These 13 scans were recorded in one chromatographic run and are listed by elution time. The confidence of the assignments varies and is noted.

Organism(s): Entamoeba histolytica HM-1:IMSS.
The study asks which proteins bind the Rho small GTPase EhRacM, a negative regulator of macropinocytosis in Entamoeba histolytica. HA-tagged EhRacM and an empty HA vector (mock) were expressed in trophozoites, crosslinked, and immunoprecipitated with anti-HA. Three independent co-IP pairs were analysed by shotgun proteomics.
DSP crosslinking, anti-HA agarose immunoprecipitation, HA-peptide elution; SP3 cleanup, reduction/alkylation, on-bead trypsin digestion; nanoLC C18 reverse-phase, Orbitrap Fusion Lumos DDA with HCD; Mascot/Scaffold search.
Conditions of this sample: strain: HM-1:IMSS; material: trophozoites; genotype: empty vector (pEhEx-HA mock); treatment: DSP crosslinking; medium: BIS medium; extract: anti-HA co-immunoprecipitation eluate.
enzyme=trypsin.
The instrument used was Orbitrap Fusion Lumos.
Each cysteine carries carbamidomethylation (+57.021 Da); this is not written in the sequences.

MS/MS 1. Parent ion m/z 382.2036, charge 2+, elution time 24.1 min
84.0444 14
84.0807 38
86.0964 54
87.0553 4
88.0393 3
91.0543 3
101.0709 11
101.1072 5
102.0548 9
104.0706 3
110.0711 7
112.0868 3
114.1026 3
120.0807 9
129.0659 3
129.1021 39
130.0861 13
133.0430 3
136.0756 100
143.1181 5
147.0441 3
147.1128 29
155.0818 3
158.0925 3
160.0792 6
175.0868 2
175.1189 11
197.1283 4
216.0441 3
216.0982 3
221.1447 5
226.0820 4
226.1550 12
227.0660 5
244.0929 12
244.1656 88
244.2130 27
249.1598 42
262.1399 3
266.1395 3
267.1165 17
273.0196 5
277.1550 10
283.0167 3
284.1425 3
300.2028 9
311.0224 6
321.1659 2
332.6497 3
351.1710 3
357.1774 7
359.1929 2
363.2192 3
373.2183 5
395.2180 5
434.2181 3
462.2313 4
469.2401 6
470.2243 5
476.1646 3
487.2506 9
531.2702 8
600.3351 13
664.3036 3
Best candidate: no peptide assigned

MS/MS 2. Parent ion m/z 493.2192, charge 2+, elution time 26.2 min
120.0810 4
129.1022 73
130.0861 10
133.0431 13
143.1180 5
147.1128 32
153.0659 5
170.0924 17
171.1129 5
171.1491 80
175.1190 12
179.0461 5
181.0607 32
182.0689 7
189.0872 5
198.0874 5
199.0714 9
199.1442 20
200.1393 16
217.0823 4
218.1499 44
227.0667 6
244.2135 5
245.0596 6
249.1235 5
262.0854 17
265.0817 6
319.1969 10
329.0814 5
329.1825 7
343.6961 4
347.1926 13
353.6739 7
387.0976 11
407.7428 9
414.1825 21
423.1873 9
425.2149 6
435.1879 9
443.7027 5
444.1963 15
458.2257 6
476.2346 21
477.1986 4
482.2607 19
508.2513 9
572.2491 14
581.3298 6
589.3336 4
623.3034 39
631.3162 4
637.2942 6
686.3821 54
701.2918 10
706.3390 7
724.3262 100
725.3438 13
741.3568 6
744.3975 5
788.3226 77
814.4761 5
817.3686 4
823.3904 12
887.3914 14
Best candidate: EDCVYTAK - very strong, 98%
Theoretical neutral mass: 984.4222 Da
Backbone bonds with an ion: 6 of 7
Explained peaks: 129.1022 [y1-H2O+]; 130.0861 [y1-NH3+]; 133.0431 [immonium C(cam)]; 147.1128 [y1+]; 200.1393 [y2-H2O+]; 217.0823 [a2+]; 218.1499 [y2+]; 227.0667 [b2-H2O+]; 319.1969 [y3+]; 387.0976 [b3-H2O+]; 482.2607 [y4+]; 581.3298 [y5+]; 724.3262 [y6-NH3+]; 741.3568 [y6+]

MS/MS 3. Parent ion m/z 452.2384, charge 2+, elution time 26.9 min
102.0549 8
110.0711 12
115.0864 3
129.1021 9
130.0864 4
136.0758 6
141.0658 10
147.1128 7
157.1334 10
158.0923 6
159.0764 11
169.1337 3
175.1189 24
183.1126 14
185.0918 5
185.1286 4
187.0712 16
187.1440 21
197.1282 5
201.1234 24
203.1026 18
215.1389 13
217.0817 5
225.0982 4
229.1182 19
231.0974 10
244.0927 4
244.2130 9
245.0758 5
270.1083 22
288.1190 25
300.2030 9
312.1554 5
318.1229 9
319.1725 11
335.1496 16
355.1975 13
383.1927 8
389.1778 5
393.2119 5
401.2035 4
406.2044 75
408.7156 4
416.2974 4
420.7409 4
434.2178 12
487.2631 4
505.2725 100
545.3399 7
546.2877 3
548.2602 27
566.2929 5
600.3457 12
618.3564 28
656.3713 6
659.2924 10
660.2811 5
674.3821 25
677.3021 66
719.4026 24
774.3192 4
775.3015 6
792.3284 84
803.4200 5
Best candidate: unidentified
Seems to contain ions of: ADTLVSGSR (2+, m/z 453.24): 175.1189 [y1+]; 187.0712 [b2+]; 288.1190 [b3+]; 319.1725 [y3+]; 401.2035 [b4+]; 406.2044 [y4+]; 505.2725 [y5+]; 618.3564 [y6+]; 719.4026 [y7+]

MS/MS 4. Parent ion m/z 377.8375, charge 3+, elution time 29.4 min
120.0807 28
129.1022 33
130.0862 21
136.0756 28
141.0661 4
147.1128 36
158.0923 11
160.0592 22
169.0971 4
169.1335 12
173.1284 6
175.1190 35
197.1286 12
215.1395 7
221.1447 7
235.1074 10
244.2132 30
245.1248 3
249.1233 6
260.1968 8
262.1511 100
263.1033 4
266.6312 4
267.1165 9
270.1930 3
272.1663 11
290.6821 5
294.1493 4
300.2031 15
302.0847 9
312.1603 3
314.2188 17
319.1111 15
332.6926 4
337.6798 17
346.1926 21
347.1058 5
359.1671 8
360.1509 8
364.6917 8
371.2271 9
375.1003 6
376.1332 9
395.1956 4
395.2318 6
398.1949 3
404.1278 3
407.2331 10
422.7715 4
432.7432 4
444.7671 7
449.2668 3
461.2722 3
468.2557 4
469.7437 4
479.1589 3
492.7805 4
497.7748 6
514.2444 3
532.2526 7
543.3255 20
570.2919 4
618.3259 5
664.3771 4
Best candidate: not identified

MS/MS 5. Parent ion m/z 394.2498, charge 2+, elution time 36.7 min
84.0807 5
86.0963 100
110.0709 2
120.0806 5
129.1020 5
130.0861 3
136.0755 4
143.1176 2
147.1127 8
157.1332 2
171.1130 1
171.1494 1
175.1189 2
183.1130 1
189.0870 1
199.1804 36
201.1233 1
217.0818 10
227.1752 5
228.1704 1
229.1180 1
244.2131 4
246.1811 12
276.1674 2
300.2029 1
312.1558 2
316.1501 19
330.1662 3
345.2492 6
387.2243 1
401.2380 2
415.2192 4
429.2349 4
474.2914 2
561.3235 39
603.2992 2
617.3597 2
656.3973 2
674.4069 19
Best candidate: IISEVVK - very strong, 98%
Theoretical neutral mass: 786.4851 Da
Backbone bonds with an ion: 6 of 6
Explained peaks: 84.0807 [immonium K-NH3]; 86.0963 [immonium L/I]; 129.1020 [y1-H2O+]; 130.0861 [y1-NH3+]; 147.1127 [y1+]; 183.1130 [IS-H2O internal]; 189.0870 [SE-CO internal]; 199.1804 [a2+]; 201.1233 [IS internal]; 217.0818 [SE internal]; 227.1752 [b2+]; 228.1704 [y2-H2O+]; 229.1180 [EV internal]; 246.1811 [y2+]; 312.1558 [ISE-H2O internal]; 316.1501 [SEV internal]; 330.1662 [ISE internal]; 345.2492 [y3+]; 415.2192 [SEVV internal]; 429.2349 [ISEV internal]; 474.2914 [y4+]; 561.3235 [y5+]; 656.3973 [y6-H2O+]; 674.4069 [y6+]

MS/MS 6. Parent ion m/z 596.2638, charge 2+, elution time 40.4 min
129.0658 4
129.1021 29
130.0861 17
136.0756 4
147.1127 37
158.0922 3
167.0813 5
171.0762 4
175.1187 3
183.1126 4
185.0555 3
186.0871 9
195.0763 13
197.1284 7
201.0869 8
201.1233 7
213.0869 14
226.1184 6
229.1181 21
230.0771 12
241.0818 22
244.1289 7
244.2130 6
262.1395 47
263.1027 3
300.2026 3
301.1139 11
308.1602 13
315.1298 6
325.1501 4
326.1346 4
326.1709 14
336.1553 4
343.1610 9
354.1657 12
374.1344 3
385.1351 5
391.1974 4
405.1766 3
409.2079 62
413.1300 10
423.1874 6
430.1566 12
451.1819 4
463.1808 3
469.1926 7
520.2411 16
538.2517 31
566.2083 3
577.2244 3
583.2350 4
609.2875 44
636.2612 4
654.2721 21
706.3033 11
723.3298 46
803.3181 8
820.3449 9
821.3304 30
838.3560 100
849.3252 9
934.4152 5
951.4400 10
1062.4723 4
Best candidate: EAEERAEDDK - very weak, 35%
Explained peaks: 129.1021 [y1-H2O+]; 130.0861 [y1-NH3+]; 147.1127 [y1+]; 201.0869 [b2+]; 244.1289 [y2-H2O+]; 262.1395 [y2+]; 423.1874 [y7-NH3++]; 1062.4723 [y9+]

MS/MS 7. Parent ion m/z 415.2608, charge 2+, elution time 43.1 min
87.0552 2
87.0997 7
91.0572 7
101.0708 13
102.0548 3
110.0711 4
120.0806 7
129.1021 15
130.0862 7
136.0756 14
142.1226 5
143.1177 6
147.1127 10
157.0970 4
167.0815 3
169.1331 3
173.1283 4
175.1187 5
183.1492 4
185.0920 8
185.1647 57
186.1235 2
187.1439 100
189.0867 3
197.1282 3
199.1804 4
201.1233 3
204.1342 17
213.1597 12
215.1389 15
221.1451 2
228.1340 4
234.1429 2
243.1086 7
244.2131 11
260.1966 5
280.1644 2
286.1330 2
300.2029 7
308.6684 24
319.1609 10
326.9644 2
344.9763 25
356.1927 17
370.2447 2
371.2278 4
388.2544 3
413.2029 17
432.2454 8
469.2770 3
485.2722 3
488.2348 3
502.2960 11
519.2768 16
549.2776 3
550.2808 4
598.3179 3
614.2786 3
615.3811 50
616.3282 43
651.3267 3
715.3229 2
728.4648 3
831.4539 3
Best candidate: TIINQLK - strong, 90% or TILNQIK - very weak, 5%
The I/L forms fit the peaks equally well.
Theoretical neutral mass: 828.5069 Da
Backbone bonds with an ion: 6 of 6
Explained peaks for the first candidate: 87.0552 [immonium N]; 101.0708 [immonium Q]; 129.1021 [y1-H2O+]; 130.0862 [y1-NH3+]; 147.1127 [y1+]; 187.1439 [a2+]; 197.1282 [b2-H2O+]; 215.1389 [b2+]; 260.1966 [y2+]; 356.1927 [INQ internal]; 370.2447 [y3-H2O+]; 371.2278 [y3-NH3+]; 388.2544 [y3+]; 469.2770 [IINQ internal]; 485.2722 [y4-NH3+]; 502.2960 [y4+]; 615.3811 [y5+]; 728.4648 [y6+]

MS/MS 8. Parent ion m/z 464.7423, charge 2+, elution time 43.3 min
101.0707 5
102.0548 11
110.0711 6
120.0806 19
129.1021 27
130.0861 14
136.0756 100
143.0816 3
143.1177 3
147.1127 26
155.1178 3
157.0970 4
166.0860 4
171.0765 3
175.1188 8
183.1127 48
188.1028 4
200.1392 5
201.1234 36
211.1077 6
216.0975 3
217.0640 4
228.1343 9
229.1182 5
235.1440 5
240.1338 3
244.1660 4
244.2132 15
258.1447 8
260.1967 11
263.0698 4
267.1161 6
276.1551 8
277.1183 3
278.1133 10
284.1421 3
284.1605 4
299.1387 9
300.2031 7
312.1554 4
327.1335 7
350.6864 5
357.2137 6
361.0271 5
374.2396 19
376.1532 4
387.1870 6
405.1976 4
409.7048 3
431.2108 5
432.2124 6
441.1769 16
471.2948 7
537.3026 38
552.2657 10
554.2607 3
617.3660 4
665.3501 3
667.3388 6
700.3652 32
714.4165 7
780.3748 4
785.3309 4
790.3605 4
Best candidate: EVYYNLK - strong, 90%
Theoretical neutral mass: 927.4702 Da
Backbone bonds with an ion: 5 of 6
Explained peaks: 102.0548 [a1+]; 129.1021 [y1-H2O+]; 130.0861 [y1-NH3+]; 136.0756 [immonium Y]; 147.1127 [y1+]; 200.1392 [NL-CO internal]; 201.1234 [a2+]; 211.1077 [b2-H2O+]; 228.1343 [NL internal]; 229.1182 [b2+]; 260.1967 [y2+]; 278.1133 [YN internal]; 299.1387 [YY-CO internal]; 327.1335 [YY internal]; 350.6864 [y5++]; 357.2137 [y3-NH3+]; 374.2396 [y3+]; 441.1769 [YYN internal]; 537.3026 [y4+]; 554.2607 [YYNL internal]; 700.3652 [y5+]
Likely interfering peptide: M[+15.9949]DLFEEK (2+, m/z 464.21): 263.0698 [b2+]; 276.1551 [y2+]; 376.1532 [b3+]; 405.1976 [y3+]; 552.2657 [y4+]; 665.3501 [y5+]; 780.3748 [y6+]

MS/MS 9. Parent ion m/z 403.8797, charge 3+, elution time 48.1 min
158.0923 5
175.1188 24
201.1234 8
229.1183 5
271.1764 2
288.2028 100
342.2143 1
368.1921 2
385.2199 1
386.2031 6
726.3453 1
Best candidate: unidentified

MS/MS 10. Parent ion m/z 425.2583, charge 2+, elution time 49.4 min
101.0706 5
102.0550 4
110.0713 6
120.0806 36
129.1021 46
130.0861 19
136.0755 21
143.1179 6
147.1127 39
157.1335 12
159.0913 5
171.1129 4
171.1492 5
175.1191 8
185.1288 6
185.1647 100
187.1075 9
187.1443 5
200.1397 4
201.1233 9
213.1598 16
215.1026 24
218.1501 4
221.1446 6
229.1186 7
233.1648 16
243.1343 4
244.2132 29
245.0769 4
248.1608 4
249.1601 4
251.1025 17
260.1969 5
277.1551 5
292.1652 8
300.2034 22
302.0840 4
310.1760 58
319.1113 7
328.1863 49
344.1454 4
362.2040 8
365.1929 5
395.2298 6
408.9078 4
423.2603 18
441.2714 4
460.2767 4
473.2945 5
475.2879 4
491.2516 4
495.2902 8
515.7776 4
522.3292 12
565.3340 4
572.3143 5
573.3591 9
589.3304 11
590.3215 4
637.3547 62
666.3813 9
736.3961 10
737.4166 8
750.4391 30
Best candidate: VIDVIYK - very strong, 98%
Theoretical neutral mass: 848.5008 Da
Backbone bonds with an ion: 6 of 6
Explained peaks: 129.1021 [y1-H2O+]; 130.0861 [y1-NH3+]; 136.0755 [immonium Y]; 147.1127 [y1+]; 185.1647 [a2+]; 187.1075 [DV-CO internal]; 201.1233 [ID-CO internal]; 213.1598 [b2+]; 215.1026 [DV internal]; 229.1186 [ID internal]; 249.1601 [IY-CO internal]; 277.1551 [IY internal]; 292.1652 [y2-H2O+]; 310.1760 [y2+]; 328.1863 [b3+]; 423.2603 [y3+]; 441.2714 [IDVI internal]; 491.2516 [DVIY internal]; 522.3292 [y4+]; 637.3547 [y5+]; 750.4391 [y6+]
Likely interfering peptide: LFNLSQK (2+, m/z 425.25): 362.2040 [y3+]; 475.2879 [y4+]; 589.3304 [y5+]; 736.3961 [y6+]

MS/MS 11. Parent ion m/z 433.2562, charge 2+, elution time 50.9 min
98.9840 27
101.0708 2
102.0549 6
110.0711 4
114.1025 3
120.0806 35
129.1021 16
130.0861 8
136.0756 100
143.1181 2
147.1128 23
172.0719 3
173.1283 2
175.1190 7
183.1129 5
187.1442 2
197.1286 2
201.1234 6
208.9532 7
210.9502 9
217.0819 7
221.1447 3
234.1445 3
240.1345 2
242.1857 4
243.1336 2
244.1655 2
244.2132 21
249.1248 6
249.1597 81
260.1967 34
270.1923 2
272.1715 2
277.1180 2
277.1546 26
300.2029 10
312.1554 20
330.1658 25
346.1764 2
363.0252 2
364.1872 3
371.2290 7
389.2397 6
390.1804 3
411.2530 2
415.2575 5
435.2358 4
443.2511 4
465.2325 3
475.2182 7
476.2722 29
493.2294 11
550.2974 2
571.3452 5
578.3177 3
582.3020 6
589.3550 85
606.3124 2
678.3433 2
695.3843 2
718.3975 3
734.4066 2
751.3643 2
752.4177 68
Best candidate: IYLSEIK - very strong, 98%
Theoretical neutral mass: 864.4957 Da
Backbone bonds with an ion: 6 of 6
Explained peaks: 102.0549 [immonium E]; 129.1021 [y1-H2O+]; 130.0861 [y1-NH3+]; 136.0756 [immonium Y]; 147.1128 [y1+]; 173.1283 [LS-CO internal]; 183.1129 [LS-H2O internal]; 201.1234 [LS internal]; 217.0819 [SE internal]; 242.1857 [y2-H2O+]; 243.1336 [EI internal]; 249.1597 [a2+]; 260.1967 [y2+]; 277.1546 [b2+]; 312.1554 [LSE-H2O internal]; 330.1658 [LSE internal]; 346.1764 [YLS-H2O internal]; 364.1872 [YLS internal]; 371.2290 [y3-H2O+]; 389.2397 [y3+]; 443.2511 [LSEI internal]; 476.2722 [y4+]; 493.2294 [YLSE internal]; 571.3452 [y5-H2O+]; 578.3177 [a5+]; 589.3550 [y5+]; 606.3124 [b5+]; 734.4066 [y6-H2O+]; 752.4177 [y6+]

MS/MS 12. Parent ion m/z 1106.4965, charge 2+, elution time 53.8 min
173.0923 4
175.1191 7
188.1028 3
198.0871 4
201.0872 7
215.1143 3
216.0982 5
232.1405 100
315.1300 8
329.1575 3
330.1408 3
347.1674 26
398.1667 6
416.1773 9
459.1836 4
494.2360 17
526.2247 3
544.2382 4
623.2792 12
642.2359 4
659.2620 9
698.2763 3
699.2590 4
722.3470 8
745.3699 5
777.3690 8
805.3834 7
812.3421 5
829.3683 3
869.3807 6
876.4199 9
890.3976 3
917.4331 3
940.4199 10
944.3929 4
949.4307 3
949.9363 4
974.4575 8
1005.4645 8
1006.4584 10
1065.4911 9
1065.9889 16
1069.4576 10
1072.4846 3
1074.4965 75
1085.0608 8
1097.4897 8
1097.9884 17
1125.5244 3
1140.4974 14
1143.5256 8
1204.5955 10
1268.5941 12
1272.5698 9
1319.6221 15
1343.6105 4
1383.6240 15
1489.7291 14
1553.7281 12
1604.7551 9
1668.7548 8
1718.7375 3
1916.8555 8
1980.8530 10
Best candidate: AENTQDGIDKAEAM[+15.9949]VEFNGR selected as M+1 - strong, 90%
Theoretical neutral mass: 2209.9910 Da
Backbone bonds with an ion: 13 of 19
Explained peaks: 173.0923 [a2+]; 175.1191 [y1+]; 201.0872 [b2+]; 215.1143 [y2-NH3+]; 232.1405 [y2+]; 315.1300 [b3+]; 329.1575 [y3-NH3+]; 398.1667 [b4-H2O+]; 416.1773 [b4+]; 459.1836 [NTQD internal]; 526.2247 [b5-H2O+]; 544.2382 [b5+]; 642.2359 [b6-NH3+]; 659.2620 [b6+]; 698.2763 [b7-H2O+]; 699.2590 [b7-NH3+]; 812.3421 [b8-NH3+]; 829.3683 [b8+]; 940.4199 [y17-NH3++]; 944.3929 [b9+]; 1072.4846 [b10+]; 1097.4897 [p-NH3++]; 1097.9884 [p-NH3++ 13C]; 1125.5244 [b11-H2O+]; 1143.5256 [b11+]; 1272.5698 [b12+]; 1343.6105 [b13+]

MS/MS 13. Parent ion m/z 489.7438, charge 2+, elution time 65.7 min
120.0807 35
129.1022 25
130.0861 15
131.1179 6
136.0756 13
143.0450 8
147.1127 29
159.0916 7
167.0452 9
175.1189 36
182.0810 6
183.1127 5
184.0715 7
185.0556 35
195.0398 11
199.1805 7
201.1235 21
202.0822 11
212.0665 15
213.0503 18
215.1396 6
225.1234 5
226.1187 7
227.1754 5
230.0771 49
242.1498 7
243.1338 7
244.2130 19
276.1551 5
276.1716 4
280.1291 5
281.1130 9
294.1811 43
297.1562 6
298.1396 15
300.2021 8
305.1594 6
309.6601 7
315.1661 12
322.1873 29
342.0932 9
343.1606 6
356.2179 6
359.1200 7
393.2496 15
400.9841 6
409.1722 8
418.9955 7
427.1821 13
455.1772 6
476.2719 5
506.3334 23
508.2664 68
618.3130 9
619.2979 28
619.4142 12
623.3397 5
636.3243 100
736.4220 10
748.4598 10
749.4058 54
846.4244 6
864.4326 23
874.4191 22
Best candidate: none found